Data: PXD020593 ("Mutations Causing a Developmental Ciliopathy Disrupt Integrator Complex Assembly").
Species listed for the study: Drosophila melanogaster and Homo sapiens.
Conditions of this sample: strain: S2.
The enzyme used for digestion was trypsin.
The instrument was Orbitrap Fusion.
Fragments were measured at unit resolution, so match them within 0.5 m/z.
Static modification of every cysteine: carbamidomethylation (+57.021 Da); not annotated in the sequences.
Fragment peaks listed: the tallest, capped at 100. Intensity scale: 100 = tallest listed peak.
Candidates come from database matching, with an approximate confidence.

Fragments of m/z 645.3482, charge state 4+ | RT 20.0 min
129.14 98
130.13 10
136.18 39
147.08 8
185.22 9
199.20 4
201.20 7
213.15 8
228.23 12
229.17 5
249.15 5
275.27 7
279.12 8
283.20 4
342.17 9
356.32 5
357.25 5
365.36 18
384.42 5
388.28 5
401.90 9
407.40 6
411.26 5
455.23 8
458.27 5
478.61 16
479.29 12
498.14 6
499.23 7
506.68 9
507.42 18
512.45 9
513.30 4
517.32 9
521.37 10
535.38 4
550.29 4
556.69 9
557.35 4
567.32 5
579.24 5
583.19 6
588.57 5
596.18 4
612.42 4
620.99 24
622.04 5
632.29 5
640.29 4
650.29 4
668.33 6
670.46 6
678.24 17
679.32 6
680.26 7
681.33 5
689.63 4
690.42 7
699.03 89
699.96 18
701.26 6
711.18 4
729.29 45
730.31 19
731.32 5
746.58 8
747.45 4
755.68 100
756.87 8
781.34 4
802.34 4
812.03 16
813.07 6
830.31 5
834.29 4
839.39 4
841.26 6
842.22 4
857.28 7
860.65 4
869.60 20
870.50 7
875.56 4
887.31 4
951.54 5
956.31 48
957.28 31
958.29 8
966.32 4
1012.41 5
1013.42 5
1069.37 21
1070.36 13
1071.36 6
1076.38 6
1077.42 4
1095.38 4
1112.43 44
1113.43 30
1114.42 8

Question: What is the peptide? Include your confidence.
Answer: VKETGYYDILGVKPNATPDELKK [confident]

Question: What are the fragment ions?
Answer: [(136.18, "imm(Y)"), (147.08, "y1"), (357.25, "b3"), (365.36, "y6 2+"), (388.28, "y3"), (458.27, "b4"), (478.61, "b8 2+"), (499.23, "y4-H2O"), (517.32, "y4"), (556.69, "y10 2+"), (620.99, "y11 2+"), (632.29, "y5"), (678.24, "b6"), (679.32, "b6 isotope"), (699.03, "y13 2+"), (729.29, "y6"), (730.31, "y6 isotope"), (755.68, "y14 2+"), (812.03, "y15 2+"), (830.31, "y7"), (839.39, "b15 2+"), (841.26, "b7"), (842.22, "b7 isotope"), (869.60, "y16 2+"), (956.31, "b8"), (957.28, "b8 isotope"), (1069.37, "b9"), (1070.36, "b9 isotope"), (1112.43, "y10"), (1113.43, "y10 isotope")]

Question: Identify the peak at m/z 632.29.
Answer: The ion y5 accounts for m/z 632.29: the last 5 residues (DELKK), charge 1+.

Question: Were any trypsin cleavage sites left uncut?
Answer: The count is 2, after K2 and K22.